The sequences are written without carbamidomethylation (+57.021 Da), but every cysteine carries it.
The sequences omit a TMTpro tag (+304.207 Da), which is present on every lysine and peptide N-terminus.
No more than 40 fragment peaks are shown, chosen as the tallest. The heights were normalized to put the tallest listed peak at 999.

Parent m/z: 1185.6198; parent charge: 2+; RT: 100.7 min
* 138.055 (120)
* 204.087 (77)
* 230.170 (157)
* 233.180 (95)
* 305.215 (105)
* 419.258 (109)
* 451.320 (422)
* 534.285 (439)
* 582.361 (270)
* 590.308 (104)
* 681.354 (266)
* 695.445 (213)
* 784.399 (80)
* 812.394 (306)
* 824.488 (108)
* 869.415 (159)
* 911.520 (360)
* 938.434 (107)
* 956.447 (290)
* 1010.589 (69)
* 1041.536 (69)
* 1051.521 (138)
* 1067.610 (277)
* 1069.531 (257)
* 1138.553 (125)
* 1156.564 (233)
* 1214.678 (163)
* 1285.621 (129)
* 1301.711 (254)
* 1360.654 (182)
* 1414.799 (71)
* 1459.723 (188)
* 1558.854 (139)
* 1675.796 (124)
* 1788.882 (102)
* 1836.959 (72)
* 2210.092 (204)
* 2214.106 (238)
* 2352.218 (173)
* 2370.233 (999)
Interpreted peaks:
305.215 tag ion
419.258 b_1
451.320 y_1
534.285 b_2
582.361 y_2
681.354 b_3
695.445 y_3
784.399 a_4
812.394 b_4
824.488 y_4
869.415 b_5
911.520 y_5
938.434 b_6-18
956.447 b_6
1010.589 y_6
1041.536 a_7
1051.521 b_7-18
1067.610 y_7
1069.531 b_7
1138.553 b_8-18
1156.564 b_8
1214.678 y_8
1285.621 b_9-18
1301.711 y_9
1360.654 b_10
1414.799 y_10
1459.723 b_11
1558.854 y_12
1675.796 b_13
1788.882 b_14
1836.959 y_14
2370.233 precursor
Potential peptides: {"NDFMGSLSFGVSELMK": "almost certain"}
Formula: C93[13C]14H170N20[15N]4O31S2
Theoretical neutral mass: 2369.2256 Da
Bond coverage: 15 of 15
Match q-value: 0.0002
Protein match: Protein kinase C alpha type (Prkca, P05696)
Residues: 253-268
Stretches of unproven order: none

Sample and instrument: The material is from Rattus norvegicus. Sample details: material: hippocampus; time: young adult (8 weeks old at start); tmt mix: ethanol gavage and water gavage rats; fraction: 12. Digest: trypsin. Data acquired on Q Exactive HF.